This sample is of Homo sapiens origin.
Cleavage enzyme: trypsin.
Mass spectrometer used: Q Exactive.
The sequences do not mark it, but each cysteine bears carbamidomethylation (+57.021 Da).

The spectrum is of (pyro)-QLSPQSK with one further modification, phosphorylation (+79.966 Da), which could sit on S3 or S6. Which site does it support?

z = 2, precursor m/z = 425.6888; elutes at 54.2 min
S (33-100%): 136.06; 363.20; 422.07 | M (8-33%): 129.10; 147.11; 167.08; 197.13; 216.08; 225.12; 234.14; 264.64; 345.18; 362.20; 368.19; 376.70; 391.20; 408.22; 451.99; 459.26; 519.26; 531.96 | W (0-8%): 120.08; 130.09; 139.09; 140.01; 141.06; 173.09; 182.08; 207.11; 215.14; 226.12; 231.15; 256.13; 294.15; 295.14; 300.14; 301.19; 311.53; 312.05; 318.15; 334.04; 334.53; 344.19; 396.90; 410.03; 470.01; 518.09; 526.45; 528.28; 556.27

The peptide is (pyro)-QLS(ph)PQSK, with the modification on S3. Placement on S3 fits y2 at 234.14, y3 at 362.20 and y4 at 459.26; placement on S6 does not.

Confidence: 99%
Assigned peaks:
y1	147.11
y2	234.14
y3	362.20
y4	459.26
b2	225.12
y1-H2O	129.10
y1-NH3	130.09
y3-H2O	344.19
y3-NH3	345.18
y5-H3PO4	528.28
y5-H3PO4 2+	264.64
b2-H2O	207.11
b3-H3PO4	294.15
b4-H3PO4	391.20
b5-H3PO4	519.26
a2	197.13
precursor-H3PO4 2+	376.70